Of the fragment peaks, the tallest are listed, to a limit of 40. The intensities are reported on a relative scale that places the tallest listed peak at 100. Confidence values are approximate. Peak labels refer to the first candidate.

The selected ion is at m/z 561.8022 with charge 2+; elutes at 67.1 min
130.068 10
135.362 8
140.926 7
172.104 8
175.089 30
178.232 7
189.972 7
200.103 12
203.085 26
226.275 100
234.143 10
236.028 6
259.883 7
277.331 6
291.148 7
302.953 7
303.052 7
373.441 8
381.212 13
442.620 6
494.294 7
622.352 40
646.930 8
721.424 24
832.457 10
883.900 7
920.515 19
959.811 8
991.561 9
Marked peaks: {"175.089": "a2", "200.103": "internal AQ", "203.085": "b2", "234.143": "y2", "381.212": "y3", "494.294": "y4", "622.352": "y6", "721.424": "y7", "832.457": "y8-17", "920.515": "y9", "991.561": "y10"}
Likeliest peptide: MAAQVGAIFSK [high]
Mods: none; Error: -0.4 ppm; Intensity explained: 47%; Protein: Uncharacterized protein (CHLRE_09g417200v5, A8J538); Protein positions: 62-72; Species: Chlamydomonas reinhardtii; Measured neutral mass: 1121.590 Da; Residues whose order the peaks leave open: A3-Q4, G6-A7, S10-K11

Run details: Species in the dataset: Synechocystis sp. PCC 6803 and Chlamydomonas reinhardtii. The study identifies interaction partners of the chloroplast protein VIA1 and the thylakoid remodelling factor VIPP1, using FLAG and anti-VIPP1 co-immunoprecipitation with mass spectrometry in Chlamydomonas reinhardtii under standard and high light, in wild type and via1 backgrounds, with bead-only or untagged controls. A FLAG IP of a tagged VIA1 ortholog in Synechocystis sp. PCC 6803 tests conservation. Recorded for this sample: extract: co-immunoprecipitation eluate, in-gel trypsin digest. Cleavage enzyme: trypsin. Fragmentation used: HCD.